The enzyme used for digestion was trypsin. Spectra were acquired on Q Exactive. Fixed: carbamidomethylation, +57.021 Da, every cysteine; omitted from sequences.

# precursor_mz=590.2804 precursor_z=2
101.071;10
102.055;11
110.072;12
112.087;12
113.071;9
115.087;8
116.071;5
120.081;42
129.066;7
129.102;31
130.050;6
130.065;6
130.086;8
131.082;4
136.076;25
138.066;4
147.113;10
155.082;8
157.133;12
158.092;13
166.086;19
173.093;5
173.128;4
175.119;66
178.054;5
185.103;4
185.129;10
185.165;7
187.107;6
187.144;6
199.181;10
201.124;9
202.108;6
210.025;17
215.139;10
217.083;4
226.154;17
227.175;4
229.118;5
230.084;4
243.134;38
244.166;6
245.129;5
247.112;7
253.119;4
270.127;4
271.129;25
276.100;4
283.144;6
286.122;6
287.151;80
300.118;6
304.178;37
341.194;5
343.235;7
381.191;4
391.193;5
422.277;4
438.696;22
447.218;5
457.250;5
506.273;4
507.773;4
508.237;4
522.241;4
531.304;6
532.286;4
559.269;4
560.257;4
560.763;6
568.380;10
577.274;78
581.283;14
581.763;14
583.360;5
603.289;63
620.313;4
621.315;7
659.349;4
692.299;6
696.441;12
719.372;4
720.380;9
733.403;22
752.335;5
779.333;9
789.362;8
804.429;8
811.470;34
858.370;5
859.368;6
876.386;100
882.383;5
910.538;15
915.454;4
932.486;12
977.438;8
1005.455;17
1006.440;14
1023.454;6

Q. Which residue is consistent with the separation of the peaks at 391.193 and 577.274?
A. That is a gap of 186.081, so it matches tryptophan (W) (residue mass 186.079).

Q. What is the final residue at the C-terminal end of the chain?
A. Arginine, i.e. R.

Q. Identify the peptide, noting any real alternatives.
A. FRPSDWSER
Chance of being right: 99%

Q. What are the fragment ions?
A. Imm-E = 102.055; Imm-R-NH3 = 112.087; Imm-F = 120.081; y_1-NH3 = 158.092; y_1 = 175.119; internal-SE = 217.083; b_2-NH3 = 287.151; internal-PSD = 300.118; b_2 = 304.178; internal-RPS = 341.194; y_3 = 391.193; y_8-NH3(2+) = 508.237; y_4-H2O = 559.269; y_4 = 577.274; p-H2O(2+) = 581.283; p-NH3(2+) = 581.763; b_5 = 603.289; y_5 = 692.299; y_6 = 779.333; b_6 = 789.362; y_7-H2O = 858.370; b_7-NH3 = 859.368